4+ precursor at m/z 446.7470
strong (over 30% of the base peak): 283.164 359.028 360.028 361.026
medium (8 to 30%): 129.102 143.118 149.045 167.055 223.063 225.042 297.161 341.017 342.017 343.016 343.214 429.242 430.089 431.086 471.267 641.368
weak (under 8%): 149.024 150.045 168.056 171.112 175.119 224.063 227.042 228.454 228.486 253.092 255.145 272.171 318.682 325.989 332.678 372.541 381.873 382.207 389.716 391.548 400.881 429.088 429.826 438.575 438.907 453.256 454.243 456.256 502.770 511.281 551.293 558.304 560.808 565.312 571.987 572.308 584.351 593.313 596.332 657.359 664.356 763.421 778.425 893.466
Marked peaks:
y1 175.119
y5++ 332.678
b9-NH3++ 502.770
b9++ 511.281
b10++ 560.808
y5 664.356
y6 763.421
y13-H2O++ 778.425
Interpretation: LPLHAFLDNVGWFVR
Confidence in the match: tentative
Neutral mass: 1782.959 Da

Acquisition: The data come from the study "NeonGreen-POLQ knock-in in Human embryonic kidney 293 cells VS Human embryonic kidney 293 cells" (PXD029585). Source organism: Homo sapiens. Sample details: strain: HEK-293T; material: nuclear extract; extract: mNeonGreen-Trap immunoprecipitation. The protease here was trypsin. The peptide ions were fragmented by HCD; the mass spectrometer was Orbitrap Exploris 480.